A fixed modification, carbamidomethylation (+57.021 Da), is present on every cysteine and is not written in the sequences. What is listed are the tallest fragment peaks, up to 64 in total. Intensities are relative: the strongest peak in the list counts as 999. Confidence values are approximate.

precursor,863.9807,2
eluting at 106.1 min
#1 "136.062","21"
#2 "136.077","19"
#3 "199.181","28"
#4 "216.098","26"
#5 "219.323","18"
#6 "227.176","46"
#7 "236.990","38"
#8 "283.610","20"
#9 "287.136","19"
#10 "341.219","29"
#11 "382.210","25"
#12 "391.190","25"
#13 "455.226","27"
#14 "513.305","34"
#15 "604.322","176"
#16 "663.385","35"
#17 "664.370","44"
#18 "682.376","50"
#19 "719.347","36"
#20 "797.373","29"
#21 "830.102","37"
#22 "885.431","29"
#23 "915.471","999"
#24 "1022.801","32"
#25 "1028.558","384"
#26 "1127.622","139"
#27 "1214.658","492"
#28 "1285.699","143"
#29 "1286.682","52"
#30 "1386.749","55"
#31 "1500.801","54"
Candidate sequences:
- ILNTASVIPVDGLCVR	0.99
Modifications: only the fixed ones
Formula: C75H131N21O23S
Calculated monoisotopic mass: 1725.9447 Da
Share of listed intensity explained: 86%
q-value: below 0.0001
Precursor neutral mass: 1725.947 Da
Residues the ladder does not order: P9-V10, G12-R16
Fragment ions: a2 (199.181) | int NT (216.098) | b2 (227.176) | int NTA (287.136) | b3 (341.219) | b5 (513.305) | y5 (604.322) | b7-NH3 (682.376) | y6 (719.347) | y8 (915.471) | y9 (1028.558) | y10 (1127.622) | y11 (1214.658) | y12 (1285.699) | y13 (1386.749) | y14 (1500.801)

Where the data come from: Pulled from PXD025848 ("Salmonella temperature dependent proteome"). The sample was taken from Salmonella enterica subsp. enterica serovar Typhimurium str. 14028S. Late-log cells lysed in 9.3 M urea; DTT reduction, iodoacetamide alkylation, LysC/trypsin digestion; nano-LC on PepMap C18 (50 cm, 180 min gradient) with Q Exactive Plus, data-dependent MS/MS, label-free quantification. Proteins were proteolysed with trypsin.